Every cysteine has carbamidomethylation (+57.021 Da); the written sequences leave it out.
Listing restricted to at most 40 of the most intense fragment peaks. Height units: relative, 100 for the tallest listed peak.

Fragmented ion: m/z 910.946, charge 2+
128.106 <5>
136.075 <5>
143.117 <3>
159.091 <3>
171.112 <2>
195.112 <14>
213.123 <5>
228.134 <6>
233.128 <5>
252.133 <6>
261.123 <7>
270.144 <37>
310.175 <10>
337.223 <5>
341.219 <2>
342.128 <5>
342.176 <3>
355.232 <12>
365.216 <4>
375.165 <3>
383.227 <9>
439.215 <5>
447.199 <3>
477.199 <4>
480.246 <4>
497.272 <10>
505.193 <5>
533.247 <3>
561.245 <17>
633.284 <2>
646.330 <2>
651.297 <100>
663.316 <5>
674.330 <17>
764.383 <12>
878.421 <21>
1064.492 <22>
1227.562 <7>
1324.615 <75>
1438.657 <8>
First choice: [Acetyl]-LGGLNPYWNIPDEYK (confidence 0.75)
Fragment matches: y(5) = 651.30; y(10) = 1324.62; b(3) = 270.14; y(8) = 1064.49; y(7) = 878.42; int(PYWNI) = 674.33; int(NPYW) = 561.25; b(2)-H2O = 195.11; a(4) = 355.23; y(6) = 764.38; b(5) = 497.27; y(2) = 310.18; b(4) = 383.23; y(11) = 1438.66; y(9) = 1227.56; int(PY) = 261.12; int(LN) = 228.13; b(3)-H2O = 252.13; Y immonium = 136.08; int(PDE) = 342.13; b(2) = 213.12; a(1) = 128.11; int(PY-CO) = 233.13; y(3) = 439.22; int(PDEY) = 505.19; b(5)-NH3 = 480.25; b(4)-H2O = 365.22; int(PYW) = 447.20; int(NPY) = 375.17; int(GL-CO) = 143.12; int(GGLN) = 342.18; W immonium = 159.09; y(5)-H2O = 633.28; int(GL) = 171.11

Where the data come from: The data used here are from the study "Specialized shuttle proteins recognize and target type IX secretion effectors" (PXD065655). The sample under study is from Flavobacterium johnsoniae. Sample conditions: strain: CJ1827 (streptomycin-resistant derivative of ATCC 17061); material: cell lysate; medium: Casitone Yeast Extract (CYE); extract: anti-GFP co-immunoprecipitation after DSSO cross-linking. Digested with trypsin. Instrument for these spectra: Q Exactive Plus. Multiply charged fragments may be listed at their singly charged m/z, since the data were charge-deconvoluted.